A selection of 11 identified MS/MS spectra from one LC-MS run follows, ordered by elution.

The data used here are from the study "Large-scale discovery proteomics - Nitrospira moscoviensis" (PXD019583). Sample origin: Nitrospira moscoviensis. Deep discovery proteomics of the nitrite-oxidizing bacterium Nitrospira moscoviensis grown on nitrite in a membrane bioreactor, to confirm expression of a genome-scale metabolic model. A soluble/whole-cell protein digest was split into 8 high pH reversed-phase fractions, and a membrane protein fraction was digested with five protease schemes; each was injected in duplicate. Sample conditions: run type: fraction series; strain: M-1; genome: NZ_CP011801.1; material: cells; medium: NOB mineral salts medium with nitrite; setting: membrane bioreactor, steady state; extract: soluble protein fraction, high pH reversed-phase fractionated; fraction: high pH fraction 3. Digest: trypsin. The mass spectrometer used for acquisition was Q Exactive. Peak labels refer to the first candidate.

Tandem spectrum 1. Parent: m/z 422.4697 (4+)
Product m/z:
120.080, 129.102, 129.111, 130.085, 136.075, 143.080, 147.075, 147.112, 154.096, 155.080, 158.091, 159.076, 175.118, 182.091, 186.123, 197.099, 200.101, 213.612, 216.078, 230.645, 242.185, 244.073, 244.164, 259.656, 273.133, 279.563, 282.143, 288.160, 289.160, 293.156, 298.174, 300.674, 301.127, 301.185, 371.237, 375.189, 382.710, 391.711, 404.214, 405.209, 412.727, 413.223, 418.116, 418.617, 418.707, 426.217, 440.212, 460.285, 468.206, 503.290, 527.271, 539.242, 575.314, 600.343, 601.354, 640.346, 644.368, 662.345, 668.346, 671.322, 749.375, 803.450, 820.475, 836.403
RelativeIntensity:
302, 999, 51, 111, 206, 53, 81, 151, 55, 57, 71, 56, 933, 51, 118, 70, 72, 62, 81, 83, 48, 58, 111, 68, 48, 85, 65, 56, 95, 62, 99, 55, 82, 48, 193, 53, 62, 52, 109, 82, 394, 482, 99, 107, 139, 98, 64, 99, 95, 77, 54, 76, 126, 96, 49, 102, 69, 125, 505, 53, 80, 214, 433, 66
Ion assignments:
y1-18	129.102
y1-17	130.085
y1	147.112
y4^2	230.645
b2	242.185
y5^2	288.160
y7^2	375.189
y8^2	418.707
y4	460.285
y5	575.314
y6	662.345
y7	749.375
y8	836.403
Peptide call: LKPPSGEAASSSN[Deamidated]GQKK (90%)

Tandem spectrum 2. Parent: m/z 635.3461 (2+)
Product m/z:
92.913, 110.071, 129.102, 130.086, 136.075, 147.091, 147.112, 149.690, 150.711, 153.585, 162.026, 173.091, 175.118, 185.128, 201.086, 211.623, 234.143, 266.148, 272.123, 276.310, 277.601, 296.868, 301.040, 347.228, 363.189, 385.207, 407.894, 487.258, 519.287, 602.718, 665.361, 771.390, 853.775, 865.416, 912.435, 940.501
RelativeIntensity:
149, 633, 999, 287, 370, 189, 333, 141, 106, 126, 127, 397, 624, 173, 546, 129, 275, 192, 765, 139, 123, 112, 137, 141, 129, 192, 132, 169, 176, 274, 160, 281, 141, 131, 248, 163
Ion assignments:
immonium H	110.071
y1-18	129.102
y1-17	130.086
y1	147.112
a2	173.091
int(AL)	185.128
b2	201.086
y2	234.143
b3	272.123
y3	347.228
b4	385.207
y7	771.390
Peptide call: AEALLHETGLSK with an M+1 precursor (99%)

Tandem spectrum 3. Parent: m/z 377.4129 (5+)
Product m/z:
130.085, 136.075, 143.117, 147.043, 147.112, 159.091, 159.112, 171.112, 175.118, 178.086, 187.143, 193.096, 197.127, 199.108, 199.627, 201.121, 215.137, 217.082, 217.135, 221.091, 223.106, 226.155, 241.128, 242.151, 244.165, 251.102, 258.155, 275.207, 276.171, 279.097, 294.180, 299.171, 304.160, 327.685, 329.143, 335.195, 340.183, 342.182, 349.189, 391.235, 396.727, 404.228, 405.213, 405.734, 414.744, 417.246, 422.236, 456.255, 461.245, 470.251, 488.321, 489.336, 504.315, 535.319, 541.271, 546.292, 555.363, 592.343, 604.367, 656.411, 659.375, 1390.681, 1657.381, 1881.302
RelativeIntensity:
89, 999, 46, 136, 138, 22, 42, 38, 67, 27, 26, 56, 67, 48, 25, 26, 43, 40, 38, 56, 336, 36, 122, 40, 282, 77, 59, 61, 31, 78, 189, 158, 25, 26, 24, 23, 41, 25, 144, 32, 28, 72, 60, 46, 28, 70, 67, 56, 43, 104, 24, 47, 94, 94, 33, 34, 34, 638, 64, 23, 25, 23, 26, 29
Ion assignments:
y1-17	130.085
y1	147.112
b2-17	241.128
b2	258.155
y2	275.207
b6-18^2	340.183
b6^2	349.189
b7-18^2	396.727
b7^2	405.734
y7-18^2	414.744
b8-18^2	461.245
b8^2	470.251
y4	489.336
b5	541.271
y5	604.367
Peptide call: TRPADRLEPELDTIKK with an M+1 precursor (99%)

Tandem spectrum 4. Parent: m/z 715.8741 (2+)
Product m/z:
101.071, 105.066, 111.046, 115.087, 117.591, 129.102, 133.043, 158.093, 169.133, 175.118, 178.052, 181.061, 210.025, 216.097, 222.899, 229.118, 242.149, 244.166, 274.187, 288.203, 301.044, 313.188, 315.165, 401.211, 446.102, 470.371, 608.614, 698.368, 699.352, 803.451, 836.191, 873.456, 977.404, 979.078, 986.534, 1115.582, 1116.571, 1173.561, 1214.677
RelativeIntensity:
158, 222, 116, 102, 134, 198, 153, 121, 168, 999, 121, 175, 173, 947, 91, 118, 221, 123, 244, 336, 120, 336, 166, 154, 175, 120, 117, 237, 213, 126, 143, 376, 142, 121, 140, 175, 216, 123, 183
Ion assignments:
immonium Q	101.071
y1-18	129.102
b2	216.097
y2	244.166
b3	315.165
y7	873.456
y8	986.534
y9	1115.582
Peptide call: SQVEIMNEVRPK with an M+1 precursor (85%)

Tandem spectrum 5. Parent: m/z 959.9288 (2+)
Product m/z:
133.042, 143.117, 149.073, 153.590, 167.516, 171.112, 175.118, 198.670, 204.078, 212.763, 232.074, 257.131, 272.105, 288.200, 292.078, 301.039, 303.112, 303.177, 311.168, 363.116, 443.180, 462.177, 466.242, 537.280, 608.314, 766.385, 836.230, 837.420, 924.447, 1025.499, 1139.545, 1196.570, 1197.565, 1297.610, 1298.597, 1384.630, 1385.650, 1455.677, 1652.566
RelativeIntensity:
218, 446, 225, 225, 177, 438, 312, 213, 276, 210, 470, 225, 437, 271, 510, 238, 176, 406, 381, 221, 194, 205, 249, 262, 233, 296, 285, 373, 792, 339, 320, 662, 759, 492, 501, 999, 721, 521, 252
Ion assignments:
immonium C(cam)	133.042
a2	143.117
b2	171.112
y1	175.118
int(C[Carbamidomethyl]A-28)	204.078
int(C[Carbamidomethyl]A)	232.074
int(MC[Carbamidomethyl])	292.078
y3	303.177
int(MC[Carbamidomethyl]A)	363.116
b4	462.177
y4	466.242
y5	537.280
y6	608.314
y8	766.385
y9	837.420
y10	924.447
y11	1025.499
y12	1139.545
y13	1196.570
y13 iso1	1197.565
y14	1297.610
y15	1384.630
y16	1455.677
Peptide call: AVMC[Carbamidomethyl]ASTGNTSASAAAYGAR with an M+2 precursor (99%)

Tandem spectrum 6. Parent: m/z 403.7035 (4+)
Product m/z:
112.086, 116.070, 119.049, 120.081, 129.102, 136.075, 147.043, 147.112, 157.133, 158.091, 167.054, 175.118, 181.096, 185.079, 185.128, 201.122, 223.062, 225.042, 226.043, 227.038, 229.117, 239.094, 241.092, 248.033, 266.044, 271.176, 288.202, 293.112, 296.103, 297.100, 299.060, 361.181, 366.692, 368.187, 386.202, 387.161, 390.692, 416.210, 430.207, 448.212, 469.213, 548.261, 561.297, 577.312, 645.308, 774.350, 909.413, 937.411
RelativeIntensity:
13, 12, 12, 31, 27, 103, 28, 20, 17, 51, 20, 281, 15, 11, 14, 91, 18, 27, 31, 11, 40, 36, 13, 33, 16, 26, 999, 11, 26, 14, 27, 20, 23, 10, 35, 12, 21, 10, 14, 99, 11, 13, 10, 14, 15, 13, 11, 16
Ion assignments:
immonium R-17	112.086
immonium Y	136.075
y1-17	158.091
y1	175.118
y3^2	181.096
y3	361.181
y4-18	430.207
y4	448.212
b8^2	469.213
y5	561.297
b6	645.308
b8	937.411
Peptide call: RKGDGMYELISGER with an M+1 precursor (90%)

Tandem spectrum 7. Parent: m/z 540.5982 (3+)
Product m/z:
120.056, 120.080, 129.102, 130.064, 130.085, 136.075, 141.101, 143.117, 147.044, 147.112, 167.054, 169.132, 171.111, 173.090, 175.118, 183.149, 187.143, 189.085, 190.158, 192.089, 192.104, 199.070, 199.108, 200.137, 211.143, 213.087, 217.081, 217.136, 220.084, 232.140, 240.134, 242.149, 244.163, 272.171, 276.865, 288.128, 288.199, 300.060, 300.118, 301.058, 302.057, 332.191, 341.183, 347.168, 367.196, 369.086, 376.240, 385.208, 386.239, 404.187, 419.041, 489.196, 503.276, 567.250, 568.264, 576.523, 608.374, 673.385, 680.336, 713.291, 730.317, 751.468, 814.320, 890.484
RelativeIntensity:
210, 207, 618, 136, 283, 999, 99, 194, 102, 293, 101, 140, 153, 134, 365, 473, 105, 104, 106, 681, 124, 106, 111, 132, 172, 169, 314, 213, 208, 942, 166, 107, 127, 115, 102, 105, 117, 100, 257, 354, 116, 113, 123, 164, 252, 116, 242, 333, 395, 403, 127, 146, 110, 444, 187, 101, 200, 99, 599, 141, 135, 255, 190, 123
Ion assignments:
immonium Y	136.075
y1	175.118
a2	217.136
y2	232.140
y3	347.168
y4	404.187
y5	567.250
y6	680.336
b6-17	713.291
b6	730.317
y8	890.484
Peptide call: MLNNEQPIIYGN[Deamidated]GR (99%)

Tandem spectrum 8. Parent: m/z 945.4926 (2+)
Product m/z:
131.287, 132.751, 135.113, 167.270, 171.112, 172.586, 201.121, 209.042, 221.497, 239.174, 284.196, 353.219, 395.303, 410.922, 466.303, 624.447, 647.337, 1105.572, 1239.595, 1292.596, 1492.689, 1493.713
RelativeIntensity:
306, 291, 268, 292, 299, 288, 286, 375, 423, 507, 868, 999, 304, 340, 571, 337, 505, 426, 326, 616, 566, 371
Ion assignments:
b2	171.112
b3	284.196
b5-18	466.303
y6	647.337
y12	1292.596
y14	1492.689
Peptide call: IGLLSIGEEDSKGNEVTK with an M+1 precursor (90%)

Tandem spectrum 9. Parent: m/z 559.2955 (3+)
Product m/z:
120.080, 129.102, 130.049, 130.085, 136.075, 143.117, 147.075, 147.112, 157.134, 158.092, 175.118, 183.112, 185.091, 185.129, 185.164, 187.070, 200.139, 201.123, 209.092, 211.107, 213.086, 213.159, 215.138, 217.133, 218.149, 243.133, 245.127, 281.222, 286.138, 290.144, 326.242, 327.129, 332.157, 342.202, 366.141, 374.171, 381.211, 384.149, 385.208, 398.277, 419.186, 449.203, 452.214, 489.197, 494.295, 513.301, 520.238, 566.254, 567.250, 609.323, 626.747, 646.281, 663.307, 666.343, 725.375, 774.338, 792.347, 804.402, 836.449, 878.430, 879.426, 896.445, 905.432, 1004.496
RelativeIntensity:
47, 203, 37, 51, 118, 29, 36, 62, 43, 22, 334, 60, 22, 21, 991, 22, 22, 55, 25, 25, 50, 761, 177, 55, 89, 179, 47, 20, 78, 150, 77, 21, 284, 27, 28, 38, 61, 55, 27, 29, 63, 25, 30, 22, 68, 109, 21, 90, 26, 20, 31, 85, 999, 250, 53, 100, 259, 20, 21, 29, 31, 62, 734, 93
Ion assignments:
y1-18	129.102
y1-17	130.085
immonium Y	136.075
y1	147.112
y2-18	200.139
y2-17	201.123
y2	218.149
y3	381.211
b4	398.277
y4	494.295
b5	513.301
y5	609.323
y6	666.343
b7	725.375
y8	836.449
b9-18	878.430
b9-17	879.426
b9	896.445
Peptide call: KLGVDPDNGIGDLYAK with an M+1 precursor (90%)

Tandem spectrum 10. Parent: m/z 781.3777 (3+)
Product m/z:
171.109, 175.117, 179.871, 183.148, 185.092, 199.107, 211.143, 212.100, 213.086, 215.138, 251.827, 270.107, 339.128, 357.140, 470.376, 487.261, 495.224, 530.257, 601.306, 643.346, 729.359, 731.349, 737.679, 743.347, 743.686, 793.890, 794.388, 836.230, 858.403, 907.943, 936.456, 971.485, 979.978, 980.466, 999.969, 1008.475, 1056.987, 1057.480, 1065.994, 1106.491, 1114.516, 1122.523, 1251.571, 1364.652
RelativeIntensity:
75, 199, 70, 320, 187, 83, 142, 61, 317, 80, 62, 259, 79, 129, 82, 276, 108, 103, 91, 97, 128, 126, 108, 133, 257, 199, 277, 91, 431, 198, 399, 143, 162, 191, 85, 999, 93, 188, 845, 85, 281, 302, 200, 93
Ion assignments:
y1	175.117
a2	183.148
int(PD-28)	185.092
b2	211.143
int(NP)	212.100
int(PD)	213.086
int(PDG)	270.107
int(PDGS)	357.140
y4	487.261
y5	601.306
y6	729.359
y20^3	743.347
y20^3 iso1	743.686
y13^2	793.890
y13^2 iso1	794.388
y7	858.403
y15^2	907.943
y16^2	936.456
y8	971.485
y17^2	979.978
y18-17^2	999.969
y18^2	1008.475
y19-18^2	1056.987
y19-17^2	1057.480
y19^2	1065.994
y20^2	1114.516
Peptide call: LPDGSGVEAC[Carbamidomethyl]RDILEQNPNTR with an M+1 precursor (99%)

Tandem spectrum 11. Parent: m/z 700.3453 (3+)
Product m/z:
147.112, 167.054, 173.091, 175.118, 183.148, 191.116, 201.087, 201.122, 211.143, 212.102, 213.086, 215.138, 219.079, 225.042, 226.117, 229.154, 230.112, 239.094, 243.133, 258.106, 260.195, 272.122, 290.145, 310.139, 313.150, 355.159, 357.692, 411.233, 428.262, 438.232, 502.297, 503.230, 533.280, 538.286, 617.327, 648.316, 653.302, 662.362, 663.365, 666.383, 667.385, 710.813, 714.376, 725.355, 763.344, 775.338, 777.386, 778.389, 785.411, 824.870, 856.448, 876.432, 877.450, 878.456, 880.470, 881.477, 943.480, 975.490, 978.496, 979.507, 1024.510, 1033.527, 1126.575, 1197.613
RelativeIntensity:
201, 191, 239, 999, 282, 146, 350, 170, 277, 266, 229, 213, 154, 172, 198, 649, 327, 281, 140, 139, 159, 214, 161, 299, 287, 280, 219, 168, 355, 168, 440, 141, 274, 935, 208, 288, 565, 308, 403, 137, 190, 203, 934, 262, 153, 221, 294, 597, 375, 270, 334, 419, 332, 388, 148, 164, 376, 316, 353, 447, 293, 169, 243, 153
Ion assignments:
y1	175.118
int(SAA-18)	212.102
b4-17^2	226.117
int(SAA)	230.112
y2	290.145
int(PEQ)	355.159
y6^2	357.692
y4	502.297
y5	617.327
y6	714.376
b6	725.355
y7	785.411
y8	856.448
y9	943.480
b9	1024.510
Peptide call: KQNPEQIADMSAAPDVLDR with an M+1 precursor (99%)